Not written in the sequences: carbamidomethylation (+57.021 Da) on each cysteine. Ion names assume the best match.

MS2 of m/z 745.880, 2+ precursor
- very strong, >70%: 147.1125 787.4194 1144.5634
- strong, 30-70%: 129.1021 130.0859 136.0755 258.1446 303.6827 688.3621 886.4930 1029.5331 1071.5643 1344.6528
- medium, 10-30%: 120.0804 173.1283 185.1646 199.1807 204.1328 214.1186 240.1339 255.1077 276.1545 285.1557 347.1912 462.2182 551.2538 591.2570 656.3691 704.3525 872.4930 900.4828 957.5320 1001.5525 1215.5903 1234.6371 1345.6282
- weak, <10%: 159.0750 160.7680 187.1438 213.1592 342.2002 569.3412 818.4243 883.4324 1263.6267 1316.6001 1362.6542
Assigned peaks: y1+ +K at 147.1125, y2+ +E at 276.1545, y3+ +A at 347.1912, y4+ +D at 462.2182, y5+ +E at 591.2570, y6+ +I at 704.3525, y12++ at 688.3621, b5+ at 569.3412, b6+ +S at 656.3691, b7+ +M at 787.4194, b8+ +I at 900.4828, b9+ +E at 1029.5331, b10+ +D at 1144.5634, b11+ +A at 1215.5903, b12+ +E at 1344.6528, y1-H2O+ at 129.1021, y1-NH3+ at 130.0859, y2-H2O+ at 258.1446, b2-NH3+ at 255.1077
What it could be:
#1 DRIALSMIEDAEK - 99%
Modifications: none | Calculated mass: 1489.7446 Da | Bonds covered: 9 of 12 | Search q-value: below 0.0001 | Taxon: Streptococcus mutans

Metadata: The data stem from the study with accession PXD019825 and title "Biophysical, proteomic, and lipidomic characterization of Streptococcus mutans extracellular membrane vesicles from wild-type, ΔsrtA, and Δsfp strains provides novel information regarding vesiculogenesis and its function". The origin of the sample is Streptococcus mutans serotype C. Experimental condition: material: cytoplasmic membrane; medium: Terleckyj defined medium; genotype: wild type. Cleavage enzyme: trypsin. The mass spectrometer was Q Exactive HF.